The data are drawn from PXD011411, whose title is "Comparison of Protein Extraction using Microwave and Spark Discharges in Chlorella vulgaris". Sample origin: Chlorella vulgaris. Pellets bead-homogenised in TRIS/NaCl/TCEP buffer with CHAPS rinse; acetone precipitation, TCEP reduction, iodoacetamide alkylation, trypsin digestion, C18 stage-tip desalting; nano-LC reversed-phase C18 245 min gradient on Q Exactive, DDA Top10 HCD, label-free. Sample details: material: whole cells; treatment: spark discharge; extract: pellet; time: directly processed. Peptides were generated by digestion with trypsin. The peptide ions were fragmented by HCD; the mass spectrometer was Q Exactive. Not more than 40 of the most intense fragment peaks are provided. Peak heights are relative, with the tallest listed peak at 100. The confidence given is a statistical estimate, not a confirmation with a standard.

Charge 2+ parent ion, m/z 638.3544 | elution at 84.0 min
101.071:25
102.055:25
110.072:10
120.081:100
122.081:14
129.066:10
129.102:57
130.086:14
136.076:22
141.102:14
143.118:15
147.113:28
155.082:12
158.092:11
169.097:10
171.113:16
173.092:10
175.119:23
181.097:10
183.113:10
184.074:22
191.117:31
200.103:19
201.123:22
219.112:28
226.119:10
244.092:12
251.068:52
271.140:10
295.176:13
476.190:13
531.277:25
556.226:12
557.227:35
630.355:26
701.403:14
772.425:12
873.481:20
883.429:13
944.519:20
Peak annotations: 175.119 (y1), 630.355 (y6), 701.403 (y7), 772.425 (y8), 873.481 (y9), 944.519 (y10), 219.112 (b2), 158.092 (y1-NH3), 191.117 (a2), 200.103 (int(AAG)), 120.081 (imm. F)
Top candidate: AFIATAAGVDIAR
Assignment confidence: high, 99%
Other candidates: none close
Mods: none; Chemical formula: C57H94N16O17; Intensity explained: 36%; Taxon: Chlorella vulgaris; Precursor neutral mass: 1274.694 Da